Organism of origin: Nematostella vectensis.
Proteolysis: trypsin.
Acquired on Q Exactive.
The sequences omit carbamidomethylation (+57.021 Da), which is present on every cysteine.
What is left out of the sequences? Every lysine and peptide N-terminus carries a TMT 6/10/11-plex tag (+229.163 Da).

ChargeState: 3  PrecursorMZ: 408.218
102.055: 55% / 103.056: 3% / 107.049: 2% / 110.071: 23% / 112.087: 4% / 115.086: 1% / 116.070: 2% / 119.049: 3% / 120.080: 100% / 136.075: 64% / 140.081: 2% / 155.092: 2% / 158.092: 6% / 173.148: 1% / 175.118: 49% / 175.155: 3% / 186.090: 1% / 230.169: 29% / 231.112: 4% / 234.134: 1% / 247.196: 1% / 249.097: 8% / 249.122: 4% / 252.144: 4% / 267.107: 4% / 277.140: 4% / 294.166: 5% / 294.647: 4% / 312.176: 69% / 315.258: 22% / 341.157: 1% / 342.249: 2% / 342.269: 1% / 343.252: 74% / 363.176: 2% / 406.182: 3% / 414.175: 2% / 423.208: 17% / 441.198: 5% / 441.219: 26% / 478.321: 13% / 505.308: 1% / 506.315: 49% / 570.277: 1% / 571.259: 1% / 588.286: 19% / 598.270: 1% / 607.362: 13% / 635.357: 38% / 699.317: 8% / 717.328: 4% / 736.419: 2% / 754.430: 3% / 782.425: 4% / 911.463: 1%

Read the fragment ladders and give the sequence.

The precursor at m/z 408.218, charge 3+, has a neutral mass of 1221.632 Da.

In the y series, reading runs from the C-terminus and begins at water plus a proton (19.018):
y1 175.118: +156.100 = R
y2 312.176: +137.058 = H
y3 441.219: +129.043 = E
y4 588.286: +147.067 = F
y5 717.328: +129.042 = E
Final y -> MH+: 505.31 = a gap that fits L/I + Y, after taking off the terminal +229.16 (order open)

b ions read from the N-terminal end; the starting point is a proton (1.007):
b1 343.252: +342.245 = L/I with the terminal +229.16
b2 506.315: +163.063 = Y
b3 635.357: +129.042 = E
b4 782.425: +147.068 = F
b5 911.463: +129.038 = E
Difference between MH+ less water and the last b ion: 293.17 = a gap that fits H + R (order open)

The matched sequence, LYEFEHR, has a theoretical mass of 1221.635 Da. The steps do not tell L from I, so the letters chosen there are not shown by the ladders.

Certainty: 0.99
Ions assigned: 102.055 is immonium E, 110.071 is immonium H, 112.087 is immonium R-NH3, 120.080 is immonium F, 136.075 is immonium Y, 158.092 is y1-NH3, 175.118 is y1, 230.169 is cleaved tag, 249.097 is EH-H2O internal, 267.107 is EH internal, 294.166 is y2-H2O, 294.647 is y4^2+, 312.176 is y2, 315.258 is a1, 343.252 is b1, 414.175 is FEH internal, 423.208 is y3-H2O, 441.219 is y3, 478.321 is a2, 506.315 is b2, 570.277 is y4-H2O, 571.259 is y4-NH3, 588.286 is y4, 607.362 is a3, 635.357 is b3, 699.317 is y5-H2O, 717.328 is y5, 754.430 is a4, 782.425 is b4, 911.463 is b5